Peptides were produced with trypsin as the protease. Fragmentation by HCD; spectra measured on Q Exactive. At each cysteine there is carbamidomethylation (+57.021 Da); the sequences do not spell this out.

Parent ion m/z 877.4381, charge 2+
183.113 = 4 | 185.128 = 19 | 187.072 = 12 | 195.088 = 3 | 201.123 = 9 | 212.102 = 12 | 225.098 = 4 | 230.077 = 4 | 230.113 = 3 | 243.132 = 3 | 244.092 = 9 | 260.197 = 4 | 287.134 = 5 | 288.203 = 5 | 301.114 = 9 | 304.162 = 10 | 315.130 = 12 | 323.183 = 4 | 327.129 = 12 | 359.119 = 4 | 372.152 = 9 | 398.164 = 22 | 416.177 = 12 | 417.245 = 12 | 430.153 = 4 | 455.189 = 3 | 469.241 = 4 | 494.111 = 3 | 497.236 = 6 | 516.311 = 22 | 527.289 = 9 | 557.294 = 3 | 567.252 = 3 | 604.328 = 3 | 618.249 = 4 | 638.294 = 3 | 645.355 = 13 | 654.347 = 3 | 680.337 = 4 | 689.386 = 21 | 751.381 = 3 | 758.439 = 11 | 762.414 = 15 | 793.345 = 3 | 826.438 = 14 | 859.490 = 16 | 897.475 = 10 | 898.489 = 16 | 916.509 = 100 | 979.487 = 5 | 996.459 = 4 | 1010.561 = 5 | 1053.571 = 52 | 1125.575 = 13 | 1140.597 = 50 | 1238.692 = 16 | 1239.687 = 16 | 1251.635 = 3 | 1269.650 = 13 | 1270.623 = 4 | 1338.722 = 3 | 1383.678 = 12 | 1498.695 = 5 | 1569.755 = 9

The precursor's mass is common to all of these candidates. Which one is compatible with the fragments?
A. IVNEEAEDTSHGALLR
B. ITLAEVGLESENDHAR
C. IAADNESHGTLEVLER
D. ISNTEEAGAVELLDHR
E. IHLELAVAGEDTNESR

Best fit: C

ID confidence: 99%
Fragment assignments: 916.509 (y8), 1053.571 (y9), 1140.597 (y10), 516.311 (y4), 185.128 (b2), 859.490 (y7), 898.489 (y8-H2O), 645.355 (y5), 1269.650 (y11), 1383.678 (y12), 417.245 (y3), 187.072 (int. AD), 758.439 (y6), 304.162 (y2), 1569.755 (y14), 244.092 (int. NE), 301.114 (int. ADN), 527.289 (y9 2+), 372.152 (int. AADN), 1498.695 (y13), 287.134 (y2-NH3), 225.098 (int. SH), 230.077 (int. DN), 430.153 (int. ADNE), 359.119 (int. DNE), 1251.635 (y11-H2O), 243.132 (int. LE), 195.088 (int. HG)